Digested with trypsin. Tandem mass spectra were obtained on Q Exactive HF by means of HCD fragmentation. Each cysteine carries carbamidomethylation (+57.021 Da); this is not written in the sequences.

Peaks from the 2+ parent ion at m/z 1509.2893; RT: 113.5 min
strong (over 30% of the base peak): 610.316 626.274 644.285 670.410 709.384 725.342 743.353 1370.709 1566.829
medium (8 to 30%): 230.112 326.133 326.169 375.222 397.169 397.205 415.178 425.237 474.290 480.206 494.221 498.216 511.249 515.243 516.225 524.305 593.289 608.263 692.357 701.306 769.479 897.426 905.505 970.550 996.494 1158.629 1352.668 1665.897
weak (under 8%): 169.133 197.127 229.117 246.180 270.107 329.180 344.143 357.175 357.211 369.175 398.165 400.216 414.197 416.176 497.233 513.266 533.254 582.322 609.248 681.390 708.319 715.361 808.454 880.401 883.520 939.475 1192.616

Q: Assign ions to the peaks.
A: 246.18 is y2, 375.22 is y3, 474.29 is y4, 670.41 is y6, 769.48 is y7, 883.52 is y8, 970.55 is y9, 1158.63 is y11, 1370.71 is y13, 1566.83 is y15, 1665.90 is y16, 229.12 is b2, 344.14 is b3, 415.18 is b4, 516.23 is b5, 644.29 is b6, 743.35 is b7, 939.48 is b9, 1352.67 is b13, 357.21 is y3-H2O, 326.13 is b3-H2O, 397.17 is b4-H2O, 498.22 is b5-H2O, 626.27 is b6-H2O, 725.34 is b7-H2O, 715.36 is a7, 169.13 is internal-VP-CO, 197.13 is internal-VP, 230.11 is internal-TQ, 326.17 is internal-PVE, 329.18 is internal-TQV, 397.21 is internal-PVEA, 400.22 is internal-ATQV, 414.20 is internal-VEAN, 416.18 is internal-DATQ, 425.24 is internal-VPVE, 511.25 is internal-PVEAN, 524.31 is internal-PVVEV, 610.32 is internal-PVEANV

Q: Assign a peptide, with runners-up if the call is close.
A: EVDATQVPVEANVVPVPDSTSNVPVVEVK
How sure: very strong, 99%

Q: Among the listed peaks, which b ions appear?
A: b2, b3, b4, b5, b6, b7, b9 and b13.